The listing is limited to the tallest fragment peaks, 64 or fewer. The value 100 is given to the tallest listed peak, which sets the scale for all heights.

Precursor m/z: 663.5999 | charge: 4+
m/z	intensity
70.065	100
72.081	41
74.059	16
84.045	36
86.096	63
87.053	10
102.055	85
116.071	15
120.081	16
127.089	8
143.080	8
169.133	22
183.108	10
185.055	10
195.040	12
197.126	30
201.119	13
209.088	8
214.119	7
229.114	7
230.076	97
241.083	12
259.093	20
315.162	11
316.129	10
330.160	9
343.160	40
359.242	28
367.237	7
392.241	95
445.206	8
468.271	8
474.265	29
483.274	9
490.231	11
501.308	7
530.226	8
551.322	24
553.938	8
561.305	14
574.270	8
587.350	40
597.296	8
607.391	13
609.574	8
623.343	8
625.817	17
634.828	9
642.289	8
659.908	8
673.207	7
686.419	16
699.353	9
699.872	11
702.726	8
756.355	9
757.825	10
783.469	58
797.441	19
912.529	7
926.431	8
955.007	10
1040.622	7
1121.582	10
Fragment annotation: y3 +AIR = 359.242, y4 +D = 474.265, y5 +L = 587.350, y6 +V = 686.419, y7 +P = 783.469, y7^2 = 392.241, y8 +E = 912.529, y17^2 = 955.007, b2 +DN = 230.076, b3 +L = 343.160, b4 +F = 490.231, b5-NH3 = 530.226, b17-NH3^2 = 926.431, a3 = 315.162, internal PV-CO = 169.133, internal PV = 197.126, internal EE-H2O = 241.083, internal EE = 259.093, imm(P) = 70.065, imm(V) = 72.081, imm(T) = 74.059, imm(E-H2O) = 84.045, imm(L/I) = 86.096, imm(E) = 102.055, imm(F) = 120.081
Assignment: DNLFGPVGDRPITVEEEPVLDAIR
Chance of being right: 0.90
Modified residues: none; Theoretical neutral mass: 2650.3602 Da; Bonds covered: 10 of 23; Neutral mass: 2650.370 Da; Order not shown by the fragments: D1-N2, G5-V7, G8-E16, A22-R24

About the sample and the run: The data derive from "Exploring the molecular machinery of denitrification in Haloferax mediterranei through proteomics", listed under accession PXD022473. In terms of species, the sample is from Haloferax mediterranei ATCC 33500. Conditions of this sample: strain: R-4 (ATCC 33500); material: membrane fraction (detergent micelles); genotype: wild type; treatment: anaerobic with 50 mM nitrate (denitrifying); time: 6 days anaerobic incubation; medium: 20% salt water with 0.5% yeast extract; extract: Triton X-100 solubilised membrane proteins; method: reversed-phase peptide LC, positive ESI QTOF, Auto MS/MS. The digesting enzyme was trypsin. Fragmentation was carried out by CID.